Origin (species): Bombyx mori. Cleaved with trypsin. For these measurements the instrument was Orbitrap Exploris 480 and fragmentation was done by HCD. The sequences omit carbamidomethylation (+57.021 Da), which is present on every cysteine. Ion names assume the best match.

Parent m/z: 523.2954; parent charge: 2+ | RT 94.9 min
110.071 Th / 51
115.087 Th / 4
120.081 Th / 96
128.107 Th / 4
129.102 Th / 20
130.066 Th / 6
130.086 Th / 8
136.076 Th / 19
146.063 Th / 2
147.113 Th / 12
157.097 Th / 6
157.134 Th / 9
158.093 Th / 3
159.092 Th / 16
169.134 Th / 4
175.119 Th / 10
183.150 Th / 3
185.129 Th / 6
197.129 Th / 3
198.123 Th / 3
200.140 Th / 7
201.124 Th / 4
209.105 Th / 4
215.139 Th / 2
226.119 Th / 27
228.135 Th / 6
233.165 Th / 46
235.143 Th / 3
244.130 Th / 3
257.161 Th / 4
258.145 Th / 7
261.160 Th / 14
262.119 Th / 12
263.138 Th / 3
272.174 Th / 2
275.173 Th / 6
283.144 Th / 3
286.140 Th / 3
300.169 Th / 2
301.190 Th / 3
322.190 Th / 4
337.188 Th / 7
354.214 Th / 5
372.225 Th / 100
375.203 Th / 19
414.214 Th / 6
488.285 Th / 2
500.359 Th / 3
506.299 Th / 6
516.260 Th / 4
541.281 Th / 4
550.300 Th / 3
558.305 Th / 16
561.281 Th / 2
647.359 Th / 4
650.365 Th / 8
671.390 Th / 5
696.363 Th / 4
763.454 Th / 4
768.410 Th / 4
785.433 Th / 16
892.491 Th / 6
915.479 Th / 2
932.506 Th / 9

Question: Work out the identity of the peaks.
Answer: immonium F = 120.081 | y1-H2O = 129.102 | y1-NH3 = 130.086 | y1 = 147.113 | immonium W = 159.092 | internal PQ-CO = 198.123 | internal NL-CO = 200.140 | internal PQ = 226.119 | internal NL = 228.135 | a2 = 233.165 | y2-H2O = 257.161 | y2-NH3 = 258.145 | b2 = 261.160 | internal FN = 262.119 | internal LW-CO = 272.174 | y2 = 275.173 | internal LW = 300.169 | y3-H2O = 354.214 | y3 = 372.225 | b3 = 375.203 | internal NLW = 414.214 | b4 = 488.285 | y4-NH3 = 541.281 | y4 = 558.305 | internal FNLW = 561.281 | y5 = 671.390 | y6-NH3 = 768.410 | y6 = 785.433 | y7-NH3 = 915.479 | y7 = 932.506

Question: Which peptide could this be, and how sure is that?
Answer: IFNLWPQK - 99%

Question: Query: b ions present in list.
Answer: b2, b3 and b4.

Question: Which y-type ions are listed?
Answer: y1, y2, y3, y4, y5, y6 and y7.

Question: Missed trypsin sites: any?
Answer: None were missed.

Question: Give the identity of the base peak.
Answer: m/z 372.225 is due to y3, that is, the last 3 residues (PQK), charge 1+.